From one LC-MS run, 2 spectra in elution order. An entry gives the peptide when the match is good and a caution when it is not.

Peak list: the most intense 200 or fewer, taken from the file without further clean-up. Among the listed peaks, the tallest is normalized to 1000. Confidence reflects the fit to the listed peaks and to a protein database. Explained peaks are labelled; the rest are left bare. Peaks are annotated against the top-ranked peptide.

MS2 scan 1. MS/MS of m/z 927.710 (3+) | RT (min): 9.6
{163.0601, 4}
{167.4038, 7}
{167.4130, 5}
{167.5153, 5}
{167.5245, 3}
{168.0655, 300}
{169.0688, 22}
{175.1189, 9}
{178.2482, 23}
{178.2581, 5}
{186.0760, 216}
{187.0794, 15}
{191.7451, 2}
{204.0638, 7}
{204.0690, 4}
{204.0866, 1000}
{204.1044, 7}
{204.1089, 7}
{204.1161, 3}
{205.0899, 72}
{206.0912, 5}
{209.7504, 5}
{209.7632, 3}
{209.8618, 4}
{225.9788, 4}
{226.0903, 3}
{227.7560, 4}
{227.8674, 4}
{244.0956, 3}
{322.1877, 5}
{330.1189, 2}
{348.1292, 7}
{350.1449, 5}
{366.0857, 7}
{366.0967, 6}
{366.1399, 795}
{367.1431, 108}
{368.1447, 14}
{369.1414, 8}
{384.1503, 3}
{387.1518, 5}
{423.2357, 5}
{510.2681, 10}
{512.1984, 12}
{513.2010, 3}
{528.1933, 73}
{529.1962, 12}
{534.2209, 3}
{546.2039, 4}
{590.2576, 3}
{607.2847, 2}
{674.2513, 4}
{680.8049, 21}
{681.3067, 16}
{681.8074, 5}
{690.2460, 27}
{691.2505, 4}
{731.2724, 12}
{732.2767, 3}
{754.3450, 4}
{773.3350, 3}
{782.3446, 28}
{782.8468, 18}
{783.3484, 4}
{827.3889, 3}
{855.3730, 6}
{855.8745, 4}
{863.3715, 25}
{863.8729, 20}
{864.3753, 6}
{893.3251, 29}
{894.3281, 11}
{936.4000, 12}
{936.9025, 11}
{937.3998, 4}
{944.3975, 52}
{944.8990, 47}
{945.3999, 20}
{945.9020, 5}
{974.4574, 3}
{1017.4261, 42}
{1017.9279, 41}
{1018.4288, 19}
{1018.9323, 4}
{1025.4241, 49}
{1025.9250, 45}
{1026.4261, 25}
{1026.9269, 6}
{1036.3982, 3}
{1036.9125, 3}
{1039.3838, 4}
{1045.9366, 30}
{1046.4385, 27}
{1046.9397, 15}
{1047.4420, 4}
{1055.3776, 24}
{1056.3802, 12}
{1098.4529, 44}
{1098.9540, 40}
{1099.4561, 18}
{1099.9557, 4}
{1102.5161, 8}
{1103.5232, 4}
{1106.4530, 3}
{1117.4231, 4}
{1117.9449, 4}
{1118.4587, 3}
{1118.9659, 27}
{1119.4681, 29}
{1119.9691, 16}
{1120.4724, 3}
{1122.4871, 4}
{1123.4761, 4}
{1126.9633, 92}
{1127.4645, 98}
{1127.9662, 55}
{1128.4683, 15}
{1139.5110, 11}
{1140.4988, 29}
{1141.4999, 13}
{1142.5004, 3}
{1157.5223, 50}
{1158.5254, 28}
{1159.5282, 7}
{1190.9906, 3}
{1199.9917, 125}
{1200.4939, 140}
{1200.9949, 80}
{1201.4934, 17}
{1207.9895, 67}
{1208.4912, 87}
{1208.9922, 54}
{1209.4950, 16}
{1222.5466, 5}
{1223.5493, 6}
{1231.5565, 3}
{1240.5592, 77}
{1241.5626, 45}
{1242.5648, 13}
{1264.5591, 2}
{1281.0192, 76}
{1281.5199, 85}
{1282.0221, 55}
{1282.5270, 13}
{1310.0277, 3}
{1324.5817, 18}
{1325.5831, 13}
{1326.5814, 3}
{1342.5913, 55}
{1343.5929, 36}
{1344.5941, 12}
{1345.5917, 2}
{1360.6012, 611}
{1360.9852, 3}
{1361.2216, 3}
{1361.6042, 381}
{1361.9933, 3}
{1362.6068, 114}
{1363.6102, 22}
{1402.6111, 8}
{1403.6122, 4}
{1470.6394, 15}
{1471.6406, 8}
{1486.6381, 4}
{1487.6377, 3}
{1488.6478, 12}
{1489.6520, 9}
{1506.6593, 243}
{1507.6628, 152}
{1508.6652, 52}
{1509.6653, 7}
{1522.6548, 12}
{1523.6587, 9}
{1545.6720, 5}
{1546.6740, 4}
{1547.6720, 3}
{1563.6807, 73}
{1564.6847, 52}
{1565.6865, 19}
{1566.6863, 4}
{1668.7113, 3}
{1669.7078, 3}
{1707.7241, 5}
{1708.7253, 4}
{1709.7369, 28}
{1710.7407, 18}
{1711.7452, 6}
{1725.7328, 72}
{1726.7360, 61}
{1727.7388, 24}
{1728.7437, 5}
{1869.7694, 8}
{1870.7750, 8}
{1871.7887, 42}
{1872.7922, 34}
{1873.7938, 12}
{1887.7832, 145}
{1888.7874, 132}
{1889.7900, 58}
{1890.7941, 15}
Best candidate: not identified
Neutral mass: 2780.108 Da

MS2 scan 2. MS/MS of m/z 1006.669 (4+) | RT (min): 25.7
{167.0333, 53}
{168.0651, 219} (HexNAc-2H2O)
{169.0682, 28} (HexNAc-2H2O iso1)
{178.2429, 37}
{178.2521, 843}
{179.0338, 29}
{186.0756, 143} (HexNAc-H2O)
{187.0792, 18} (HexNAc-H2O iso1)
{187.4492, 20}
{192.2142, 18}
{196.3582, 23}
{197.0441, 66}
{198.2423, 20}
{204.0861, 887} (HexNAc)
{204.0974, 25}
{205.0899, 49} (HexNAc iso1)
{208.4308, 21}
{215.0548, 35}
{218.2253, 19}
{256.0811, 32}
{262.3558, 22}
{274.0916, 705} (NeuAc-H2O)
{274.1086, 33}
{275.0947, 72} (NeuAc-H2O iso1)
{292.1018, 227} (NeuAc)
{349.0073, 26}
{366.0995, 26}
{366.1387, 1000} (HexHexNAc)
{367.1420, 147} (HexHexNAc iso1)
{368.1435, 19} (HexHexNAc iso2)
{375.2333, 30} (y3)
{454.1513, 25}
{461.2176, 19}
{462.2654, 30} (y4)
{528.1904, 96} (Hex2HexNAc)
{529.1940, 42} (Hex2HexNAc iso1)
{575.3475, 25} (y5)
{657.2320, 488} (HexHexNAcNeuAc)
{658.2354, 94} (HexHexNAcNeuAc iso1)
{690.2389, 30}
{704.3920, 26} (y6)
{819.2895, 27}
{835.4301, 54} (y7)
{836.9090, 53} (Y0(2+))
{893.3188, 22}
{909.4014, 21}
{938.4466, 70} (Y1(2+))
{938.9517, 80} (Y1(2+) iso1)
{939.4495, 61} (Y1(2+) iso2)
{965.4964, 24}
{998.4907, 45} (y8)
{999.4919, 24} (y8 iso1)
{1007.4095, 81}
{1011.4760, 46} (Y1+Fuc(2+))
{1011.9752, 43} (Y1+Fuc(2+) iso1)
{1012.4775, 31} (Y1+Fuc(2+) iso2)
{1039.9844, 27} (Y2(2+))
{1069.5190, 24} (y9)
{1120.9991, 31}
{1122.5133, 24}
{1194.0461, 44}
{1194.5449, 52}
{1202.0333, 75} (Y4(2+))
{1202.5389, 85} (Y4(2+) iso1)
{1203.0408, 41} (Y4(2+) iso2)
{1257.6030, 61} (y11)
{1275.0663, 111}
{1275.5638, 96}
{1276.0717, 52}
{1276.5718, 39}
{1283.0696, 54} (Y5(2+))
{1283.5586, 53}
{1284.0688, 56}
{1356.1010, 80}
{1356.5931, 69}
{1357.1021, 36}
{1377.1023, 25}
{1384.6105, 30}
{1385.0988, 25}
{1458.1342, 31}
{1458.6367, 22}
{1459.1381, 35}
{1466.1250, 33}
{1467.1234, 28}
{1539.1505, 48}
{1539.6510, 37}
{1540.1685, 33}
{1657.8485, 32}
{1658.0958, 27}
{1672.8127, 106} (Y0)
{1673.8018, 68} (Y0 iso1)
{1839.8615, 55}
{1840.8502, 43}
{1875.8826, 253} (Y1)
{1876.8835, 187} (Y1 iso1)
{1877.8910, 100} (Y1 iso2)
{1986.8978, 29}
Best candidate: N[Glycan:HexNAc4Hex5Fuc1NeuAc2]TSISTAYMELSSLR
Est. probability: 90%
Chemical formula: C160H263N25O91S | Intensity explained: 67% | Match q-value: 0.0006 | Organism: Homo sapiens | Neutral mass: 4022.647 Da

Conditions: Sample organism: Homo sapiens. Recorded for this sample: material: blood plasma IgG; clinical group: healthy control. Enzyme used for proteolysis: trypsin. Instrument used: Orbitrap Fusion Lumos. Fragmentation used: HCD.